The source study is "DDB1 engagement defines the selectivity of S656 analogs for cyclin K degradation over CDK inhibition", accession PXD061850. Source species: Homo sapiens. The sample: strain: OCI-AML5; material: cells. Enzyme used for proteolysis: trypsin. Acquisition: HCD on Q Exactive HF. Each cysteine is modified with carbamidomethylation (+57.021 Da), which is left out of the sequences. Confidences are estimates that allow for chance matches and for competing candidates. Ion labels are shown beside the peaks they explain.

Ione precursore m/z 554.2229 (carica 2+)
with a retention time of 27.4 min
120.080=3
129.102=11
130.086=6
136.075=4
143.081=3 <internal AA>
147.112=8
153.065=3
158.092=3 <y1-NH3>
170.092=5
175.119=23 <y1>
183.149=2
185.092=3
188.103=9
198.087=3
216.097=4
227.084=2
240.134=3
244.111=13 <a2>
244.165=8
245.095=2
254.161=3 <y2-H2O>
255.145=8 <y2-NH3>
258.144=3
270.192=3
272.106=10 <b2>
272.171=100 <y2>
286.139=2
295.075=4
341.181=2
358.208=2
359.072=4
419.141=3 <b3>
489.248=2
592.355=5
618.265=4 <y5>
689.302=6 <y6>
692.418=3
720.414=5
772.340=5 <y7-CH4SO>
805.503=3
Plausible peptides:
#1 (+26.02)-NMM(+15.99)AACDPR | 90%
PTMs: an acetaldehyde adduct on the N-terminus and oxidation on M3; Calculated mass: 1106.4307 Da; Mass error: +0.5 ppm; Share of listed intensity explained: 61%; Precursor neutral mass: 1106.431 Da; Residues whose order the peaks leave open: N1-M2, A5-D7